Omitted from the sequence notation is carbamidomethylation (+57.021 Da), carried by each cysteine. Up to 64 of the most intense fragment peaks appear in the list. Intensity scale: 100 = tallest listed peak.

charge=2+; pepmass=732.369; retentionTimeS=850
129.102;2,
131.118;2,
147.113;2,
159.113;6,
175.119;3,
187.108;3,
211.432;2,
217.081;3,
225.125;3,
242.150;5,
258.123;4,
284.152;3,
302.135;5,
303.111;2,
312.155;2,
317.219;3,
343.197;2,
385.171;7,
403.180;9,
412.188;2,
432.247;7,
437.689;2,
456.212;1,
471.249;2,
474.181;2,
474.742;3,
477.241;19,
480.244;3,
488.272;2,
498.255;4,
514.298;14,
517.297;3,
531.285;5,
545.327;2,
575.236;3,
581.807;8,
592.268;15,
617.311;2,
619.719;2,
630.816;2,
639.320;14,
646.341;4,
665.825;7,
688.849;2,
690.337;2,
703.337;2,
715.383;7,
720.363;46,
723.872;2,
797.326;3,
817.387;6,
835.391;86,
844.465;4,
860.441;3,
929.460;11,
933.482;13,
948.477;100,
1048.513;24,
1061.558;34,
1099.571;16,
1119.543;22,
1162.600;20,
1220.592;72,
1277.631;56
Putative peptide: SVDTLLDKDSNTR
Assignment confidence: 99%
Not ruled out: nothing close
Modifications: none
Calculated mass: 1462.7264 Da
Explained intensity: 63%
Neutral mass: 1462.723 Da
Annotation:
* 159.11 = a2
* 175.12 = y1
* 187.11 = b2
* 217.08 = internal-DT
* 302.14 = b3
* 385.17 = b4-H2O
* 403.18 = b4
* 474.74 = y8(2+)
* 477.24 = y4
* 498.26 = b5-H2O
* 531.29 = y9(2+)
* 575.24 = y5-NH3
* 581.81 = y10(2+)
* 592.27 = y5
* 639.32 = y11(2+)
* 688.85 = y12(2+)
* 703.34 = y6-NH3
* 720.36 = y6
* 817.39 = y7-H2O
* 835.39 = y7
* 948.48 = y8
* 1061.56 = y9
* 1162.60 = y10
* 1277.63 = y11

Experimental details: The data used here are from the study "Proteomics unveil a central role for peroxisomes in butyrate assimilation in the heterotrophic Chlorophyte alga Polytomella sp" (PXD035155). The sample is from Polytomella sp. SAG 198.80. The digestion used trypsin. Data acquired on Q Exactive HF.